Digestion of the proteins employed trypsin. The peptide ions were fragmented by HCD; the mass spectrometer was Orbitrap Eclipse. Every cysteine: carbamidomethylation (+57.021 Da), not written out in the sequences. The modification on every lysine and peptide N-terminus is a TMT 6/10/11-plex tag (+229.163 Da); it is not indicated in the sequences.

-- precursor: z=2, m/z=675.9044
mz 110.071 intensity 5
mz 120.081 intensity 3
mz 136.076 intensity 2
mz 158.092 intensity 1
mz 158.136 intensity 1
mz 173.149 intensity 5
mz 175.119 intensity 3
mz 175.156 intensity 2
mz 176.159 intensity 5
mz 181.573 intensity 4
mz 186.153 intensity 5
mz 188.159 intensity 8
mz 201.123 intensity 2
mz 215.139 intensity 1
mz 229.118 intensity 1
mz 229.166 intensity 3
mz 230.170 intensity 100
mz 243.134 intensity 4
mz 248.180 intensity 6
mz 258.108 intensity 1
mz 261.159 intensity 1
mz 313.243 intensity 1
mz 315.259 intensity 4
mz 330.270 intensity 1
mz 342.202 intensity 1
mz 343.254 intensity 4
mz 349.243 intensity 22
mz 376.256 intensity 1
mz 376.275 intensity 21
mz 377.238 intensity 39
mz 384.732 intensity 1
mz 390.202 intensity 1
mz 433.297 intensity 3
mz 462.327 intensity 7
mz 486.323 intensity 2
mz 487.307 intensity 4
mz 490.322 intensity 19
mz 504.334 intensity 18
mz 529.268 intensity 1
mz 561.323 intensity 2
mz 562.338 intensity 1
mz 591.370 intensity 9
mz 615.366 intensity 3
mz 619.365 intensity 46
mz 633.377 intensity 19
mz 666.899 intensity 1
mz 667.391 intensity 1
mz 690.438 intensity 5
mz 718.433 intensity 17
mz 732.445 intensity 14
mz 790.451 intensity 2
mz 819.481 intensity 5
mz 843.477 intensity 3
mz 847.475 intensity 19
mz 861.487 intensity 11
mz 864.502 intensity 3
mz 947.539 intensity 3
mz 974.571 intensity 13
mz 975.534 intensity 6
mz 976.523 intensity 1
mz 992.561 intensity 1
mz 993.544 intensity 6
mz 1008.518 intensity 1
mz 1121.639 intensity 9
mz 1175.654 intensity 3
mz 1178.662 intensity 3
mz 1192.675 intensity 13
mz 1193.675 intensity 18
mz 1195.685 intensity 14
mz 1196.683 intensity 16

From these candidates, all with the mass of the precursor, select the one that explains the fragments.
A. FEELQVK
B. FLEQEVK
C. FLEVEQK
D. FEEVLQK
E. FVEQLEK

The answer is FLEVEQK, option C. In terms of matched b and y ions, the counts are 4 for A, 8 for B, 12 for C, 6 for D and 4 for E.

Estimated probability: 0.99
Peak annotations: 120.081 immonium F | 201.123 EV-CO internal | 215.139 LE-CO internal | 229.118 EV internal | 230.170 cleaved tag | 243.134 LE internal | 258.108 EQ internal | 342.202 LEV internal | 349.243 a1 | 376.275 y1 | 377.238 b1 | 462.327 a2 | 486.323 y2-H2O | 487.307 y2-NH3 | 490.322 b2 | 504.334 y2 | 591.370 a3 | 615.366 y3-H2O | 619.365 b3 | 633.377 y3 | 666.899 precursor-H2O^2+ | 667.391 precursor-NH3^2+ | 690.438 a4 | 718.433 b4 | 732.445 y4 | 819.481 a5 | 843.477 y5-H2O | 847.475 b5 | 861.487 y5 | 947.539 a6 | 974.571 y6 | 975.534 b6